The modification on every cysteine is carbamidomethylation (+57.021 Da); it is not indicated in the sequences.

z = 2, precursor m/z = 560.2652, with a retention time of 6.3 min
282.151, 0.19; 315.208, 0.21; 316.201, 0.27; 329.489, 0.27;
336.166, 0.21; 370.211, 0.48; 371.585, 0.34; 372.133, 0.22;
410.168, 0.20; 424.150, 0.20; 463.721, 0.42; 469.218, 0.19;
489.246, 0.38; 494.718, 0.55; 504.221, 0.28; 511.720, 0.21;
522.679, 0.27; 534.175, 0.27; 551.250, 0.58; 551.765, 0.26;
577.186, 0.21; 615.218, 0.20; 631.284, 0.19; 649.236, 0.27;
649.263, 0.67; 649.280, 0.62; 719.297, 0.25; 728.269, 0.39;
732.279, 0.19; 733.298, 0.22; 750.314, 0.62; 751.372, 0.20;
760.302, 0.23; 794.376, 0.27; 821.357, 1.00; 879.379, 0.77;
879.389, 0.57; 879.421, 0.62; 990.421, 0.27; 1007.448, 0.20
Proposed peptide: LQGATCNNNK
Confidence in the match: good
Modifications: only the fixed ones; Matched intensity: 33%; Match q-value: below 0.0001; Protein match: Cytoplasmic dynein 1 heavy chain 1 (DYNC1H1, Q14204); Location: 4565-4574; Neutral mass: 1118.516 Da; Residues the ladder does not order: L1-G3, N7-K10
Peak identities:
282.151, 0.19 = ?; 315.208, 0.21 = ?; 316.201, 0.27 = ?; 329.489, 0.27 = ?;
336.166, 0.21 = ?; 370.211, 0.48 = b4; 371.585, 0.34 = ?; 372.133, 0.22 = ?;
410.168, 0.20 = ?; 424.150, 0.20 = ?; 463.721, 0.42 = ?; 469.218, 0.19 = ?;
489.246, 0.38 = y4; 494.718, 0.55 = y9-H2O²⁺; 504.221, 0.28 = ?; 511.720, 0.21 = ?;
522.679, 0.27 = ?; 534.175, 0.27 = ?; 551.250, 0.58 = p-H2O²⁺; 551.765, 0.26 = ?;
577.186, 0.21 = ?; 615.218, 0.20 = ?; 631.284, 0.19 = b6; 649.236, 0.27 = ?;
649.263, 0.67 = ?; 649.280, 0.62 = y5; 719.297, 0.25 = ?; 728.269, 0.39 = ?;
732.279, 0.19 = ?; 733.298, 0.22 = y6-NH3; 750.314, 0.62 = y6; 751.372, 0.20 = ?;
760.302, 0.23 = ?; 794.376, 0.27 = ?; 821.357, 1.00 = y7; 879.379, 0.77 = ?;
879.389, 0.57 = ?; 879.421, 0.62 = ?; 990.421, 0.27 = ?; 1007.448, 0.20 = ?

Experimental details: Sample species: Homo sapiens. Recorded for this sample: strain: HEK293T; material: cell lysate; extract: TiO2 phosphopeptide enrichment. For digestion, trypsin was used.